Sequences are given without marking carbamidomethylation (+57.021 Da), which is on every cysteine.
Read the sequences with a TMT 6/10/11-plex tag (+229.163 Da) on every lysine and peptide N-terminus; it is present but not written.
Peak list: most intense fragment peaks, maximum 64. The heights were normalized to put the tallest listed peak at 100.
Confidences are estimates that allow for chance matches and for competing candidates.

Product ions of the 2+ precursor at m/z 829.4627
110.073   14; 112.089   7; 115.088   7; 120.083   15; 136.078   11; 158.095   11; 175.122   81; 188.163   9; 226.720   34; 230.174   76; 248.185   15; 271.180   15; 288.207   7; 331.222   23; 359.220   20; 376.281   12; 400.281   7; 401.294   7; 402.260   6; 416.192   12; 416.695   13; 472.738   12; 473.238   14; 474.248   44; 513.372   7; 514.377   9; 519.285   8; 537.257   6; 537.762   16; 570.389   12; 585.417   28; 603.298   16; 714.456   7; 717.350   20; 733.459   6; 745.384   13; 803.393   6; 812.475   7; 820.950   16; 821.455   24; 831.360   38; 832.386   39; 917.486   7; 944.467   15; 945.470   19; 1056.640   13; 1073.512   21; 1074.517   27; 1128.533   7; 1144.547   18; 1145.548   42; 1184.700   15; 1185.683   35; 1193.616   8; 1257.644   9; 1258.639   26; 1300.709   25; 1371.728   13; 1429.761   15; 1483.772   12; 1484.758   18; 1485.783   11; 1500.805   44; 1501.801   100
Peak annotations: 112.089 [imm(R-NH3)]; 158.095 [y1-NH3]; 175.122 [y1]; 230.174 [whole tag]; 271.180 [y2-NH3]; 288.207 [y2]; 331.222 [a1]; 359.220 [b1]; 401.294 [y3]; 474.248 [b2]; 514.377 [y4]; 585.417 [y5]; 603.298 [b3]; 714.456 [y6]; 717.350 [b4]; 803.393 [a5]; 820.950 [parent-NH3(2+)]; 821.455 [parent-NH3(2+)+i]; 831.360 [b5]; 944.467 [b6]; 1073.512 [b7]; 1074.517 [b7+i]; 1144.547 [b8]; 1184.700 [y10]; 1257.644 [b9]; 1483.772 [b11]; 1484.758 [b11+i]; 1485.783 [b11+2i]
Possible peptides:
- EDENNLEALLLR [0.99]
Modifications: only the fixed ones
Formula: C68[13C]4H121N18[15N]O25
Theoretical neutral mass: 1656.8886 Da
Matched intensity: 48%
Bond coverage: 11 of 11
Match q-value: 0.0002
Observed mass: 1656.911 Da

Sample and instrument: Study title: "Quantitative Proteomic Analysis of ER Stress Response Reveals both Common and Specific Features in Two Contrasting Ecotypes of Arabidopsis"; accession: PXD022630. Sample species: Arabidopsis thaliana. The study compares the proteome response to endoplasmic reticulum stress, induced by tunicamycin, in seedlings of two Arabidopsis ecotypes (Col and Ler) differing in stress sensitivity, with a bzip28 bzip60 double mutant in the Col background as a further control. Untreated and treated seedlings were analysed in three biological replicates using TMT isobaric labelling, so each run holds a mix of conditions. Conditions of this sample: material: whole seedlings. The digest was prepared with trypsin. Fragmentation by HCD; spectra measured on Q Exactive.